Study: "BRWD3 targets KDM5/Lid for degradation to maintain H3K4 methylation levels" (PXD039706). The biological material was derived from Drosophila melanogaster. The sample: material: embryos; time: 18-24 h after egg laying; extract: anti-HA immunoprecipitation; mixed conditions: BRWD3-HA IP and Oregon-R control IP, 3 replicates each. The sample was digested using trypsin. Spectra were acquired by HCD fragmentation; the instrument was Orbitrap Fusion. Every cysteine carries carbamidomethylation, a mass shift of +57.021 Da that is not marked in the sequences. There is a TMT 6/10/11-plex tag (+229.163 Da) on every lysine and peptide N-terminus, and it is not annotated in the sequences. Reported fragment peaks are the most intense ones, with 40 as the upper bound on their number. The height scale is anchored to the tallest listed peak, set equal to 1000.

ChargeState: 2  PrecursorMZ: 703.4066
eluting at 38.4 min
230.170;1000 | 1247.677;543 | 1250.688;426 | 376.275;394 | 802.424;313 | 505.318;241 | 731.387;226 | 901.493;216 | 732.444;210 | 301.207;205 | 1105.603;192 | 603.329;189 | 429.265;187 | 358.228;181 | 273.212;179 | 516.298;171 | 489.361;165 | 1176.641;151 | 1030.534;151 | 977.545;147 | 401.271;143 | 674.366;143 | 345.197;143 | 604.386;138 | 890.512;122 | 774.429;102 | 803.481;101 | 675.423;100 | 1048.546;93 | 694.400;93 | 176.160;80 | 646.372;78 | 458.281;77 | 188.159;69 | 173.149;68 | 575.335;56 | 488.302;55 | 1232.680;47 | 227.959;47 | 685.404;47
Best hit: AGASSAGAVEK - confident
Modified residues: only the fixed ones | Molecular formula: C54[13C]8H106N14[15N]2O20 | Precursor mass error: +0.6 ppm | Matched intensity: 73% | Bonds covered: 10 of 10 | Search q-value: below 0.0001 | Observed mass: 1404.799 Da | Residues the ladder does not order: none
Assignments:
230.170 → intact tag
273.212 → a1
301.207 → b1
358.228 → b2
376.275 → y1
401.271 → a3
429.265 → b3
488.302 → a4
505.318 → y2
516.298 → b4
575.335 → a5
603.329 → b5
604.386 → y3
646.372 → a6
674.366 → b6
675.423 → y4
694.400 → prec-H2O²⁺
731.387 → b7
732.444 → y5
774.429 → a8
802.424 → b8
803.481 → y6
890.512 → y7
901.493 → b9
977.545 → y8
1030.534 → b10
1105.603 → y10